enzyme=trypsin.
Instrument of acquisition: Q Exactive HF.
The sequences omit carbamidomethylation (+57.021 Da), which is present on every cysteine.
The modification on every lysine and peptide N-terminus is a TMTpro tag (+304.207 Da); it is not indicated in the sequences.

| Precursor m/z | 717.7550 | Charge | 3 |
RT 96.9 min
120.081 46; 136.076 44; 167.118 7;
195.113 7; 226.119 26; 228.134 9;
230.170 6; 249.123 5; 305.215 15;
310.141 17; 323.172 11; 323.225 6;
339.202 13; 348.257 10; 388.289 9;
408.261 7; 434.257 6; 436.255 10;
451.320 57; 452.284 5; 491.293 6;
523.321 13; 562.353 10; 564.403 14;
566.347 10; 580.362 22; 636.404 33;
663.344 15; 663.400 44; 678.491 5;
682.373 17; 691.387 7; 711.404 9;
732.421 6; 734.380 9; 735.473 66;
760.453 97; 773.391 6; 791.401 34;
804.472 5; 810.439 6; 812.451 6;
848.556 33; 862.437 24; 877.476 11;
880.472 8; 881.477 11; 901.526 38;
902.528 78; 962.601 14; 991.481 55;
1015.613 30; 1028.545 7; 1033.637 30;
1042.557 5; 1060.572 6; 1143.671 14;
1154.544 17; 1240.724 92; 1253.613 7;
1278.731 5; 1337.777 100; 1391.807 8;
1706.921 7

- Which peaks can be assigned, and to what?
  451.320 y1+, 566.347 y2+, 663.400 y3+, 760.453 y4+, 452.284 b1+, 523.321 b2+, 636.404 b3+, 735.473 b4+, 848.556 b5+, 962.601 b6+, 1033.637 b7+, 1278.731 b9+, 1391.807 b10+, 310.141 int PPD, 120.081 imm F, 305.215 cleaved tag

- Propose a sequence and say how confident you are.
  FAIVLNAMNLPPDK
Match probability: 99%